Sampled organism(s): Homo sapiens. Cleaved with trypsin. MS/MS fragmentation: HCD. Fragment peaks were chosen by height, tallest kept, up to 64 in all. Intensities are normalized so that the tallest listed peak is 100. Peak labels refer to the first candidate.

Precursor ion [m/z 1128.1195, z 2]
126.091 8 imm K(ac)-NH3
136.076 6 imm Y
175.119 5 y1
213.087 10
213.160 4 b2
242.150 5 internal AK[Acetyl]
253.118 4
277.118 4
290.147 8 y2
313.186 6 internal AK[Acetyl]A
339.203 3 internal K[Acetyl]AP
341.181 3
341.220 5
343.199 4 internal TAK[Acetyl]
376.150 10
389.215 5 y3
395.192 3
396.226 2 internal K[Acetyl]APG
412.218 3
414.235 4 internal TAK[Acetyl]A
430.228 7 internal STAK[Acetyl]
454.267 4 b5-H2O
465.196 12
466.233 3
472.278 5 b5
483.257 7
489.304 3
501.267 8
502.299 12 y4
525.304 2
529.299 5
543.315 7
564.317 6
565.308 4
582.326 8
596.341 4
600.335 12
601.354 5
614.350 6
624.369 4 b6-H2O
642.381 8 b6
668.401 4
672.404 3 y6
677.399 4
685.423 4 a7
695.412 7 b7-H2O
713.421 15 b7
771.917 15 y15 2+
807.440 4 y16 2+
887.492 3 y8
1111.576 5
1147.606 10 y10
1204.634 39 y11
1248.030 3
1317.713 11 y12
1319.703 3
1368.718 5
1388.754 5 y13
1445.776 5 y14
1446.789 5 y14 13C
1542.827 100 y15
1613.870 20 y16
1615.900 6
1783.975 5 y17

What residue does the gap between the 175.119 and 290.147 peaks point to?
The spacing of 115.028 matches aspartate (D), whose residue mass is 115.027.

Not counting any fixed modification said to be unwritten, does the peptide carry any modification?
Yes. Modification list: acetylation on K6.

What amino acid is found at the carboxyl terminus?
It is arginine (R).

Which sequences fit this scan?
1. VISTAK[Acetyl]APGAIGPYSQAVLVDR [0.98]

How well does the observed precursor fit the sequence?
From the calculated m/z, 1128.1233, an error of -3.4 ppm follows.